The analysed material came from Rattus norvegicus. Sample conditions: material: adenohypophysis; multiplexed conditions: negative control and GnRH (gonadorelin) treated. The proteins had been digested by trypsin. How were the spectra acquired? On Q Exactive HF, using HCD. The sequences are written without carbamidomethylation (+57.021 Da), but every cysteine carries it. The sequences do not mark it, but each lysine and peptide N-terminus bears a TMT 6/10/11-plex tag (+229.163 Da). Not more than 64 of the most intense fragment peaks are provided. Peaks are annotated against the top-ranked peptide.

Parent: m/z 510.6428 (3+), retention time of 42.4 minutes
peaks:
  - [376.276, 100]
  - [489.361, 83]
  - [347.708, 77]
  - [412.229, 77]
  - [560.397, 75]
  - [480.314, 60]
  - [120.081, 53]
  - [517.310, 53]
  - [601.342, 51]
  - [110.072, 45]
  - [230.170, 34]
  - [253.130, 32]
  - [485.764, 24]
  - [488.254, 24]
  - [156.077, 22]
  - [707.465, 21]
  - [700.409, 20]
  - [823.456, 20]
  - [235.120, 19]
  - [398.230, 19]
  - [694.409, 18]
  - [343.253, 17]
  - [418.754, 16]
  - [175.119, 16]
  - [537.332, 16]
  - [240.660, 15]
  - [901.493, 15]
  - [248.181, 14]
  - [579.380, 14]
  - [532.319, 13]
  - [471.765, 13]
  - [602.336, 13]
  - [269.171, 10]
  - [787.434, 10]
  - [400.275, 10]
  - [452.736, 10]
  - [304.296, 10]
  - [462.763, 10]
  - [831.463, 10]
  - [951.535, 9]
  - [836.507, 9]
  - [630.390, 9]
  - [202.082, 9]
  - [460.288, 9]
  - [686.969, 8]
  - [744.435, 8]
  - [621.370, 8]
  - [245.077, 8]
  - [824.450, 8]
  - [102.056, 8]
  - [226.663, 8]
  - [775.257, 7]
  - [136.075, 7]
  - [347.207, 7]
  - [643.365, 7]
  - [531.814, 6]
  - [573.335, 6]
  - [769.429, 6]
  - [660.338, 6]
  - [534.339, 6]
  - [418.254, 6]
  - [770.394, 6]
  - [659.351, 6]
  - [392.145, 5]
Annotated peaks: y1 +K = 376.276, y2 +L = 489.361, y3 +A = 560.397, y4 +F = 707.465, y5 +E = 836.507, y5^2+ = 418.754, y6 +D = 951.535, b1 +I = 343.253, b2 +H = 480.314, b2^2+ = 240.660, b3 +V = 579.380, b4 +D = 694.409, b4^2+ = 347.708, b5 +E = 823.456, b5^2+ = 412.229, b6^2+ +F = 485.764, int DE = 245.077, int DEF = 392.145, imm(E) = 102.056, imm(H) = 110.072, imm(F) = 120.081, cleaved tag = 230.170
Matches:
1. IHVDEFALK, probability 99%
Modified residues: only the fixed ones | Elemental formula: C66[13C]8H118N14[15N]2O18 | Theoretical neutral mass: 1528.9019 Da | Mass error: +3.0 ppm | Share of listed intensity explained: 59% | Source protein: Phospholipid-transporting ATPase (Atp11b, A0A8I6ATU1) | Position in protein: 630-638 | Observed mass: 1528.907 Da | Residues the ladder does not order: none
Another precursor seems to contribute: EELVSNLGTIAR, charge 3, m/z 510.96; its peaks: y1 = 175.119, y4 = 460.288, b2 = 488.254, y5 = 517.310, b3 = 601.342, y6 = 630.390, b4 = 700.409, y7 = 744.435, y8 = 831.463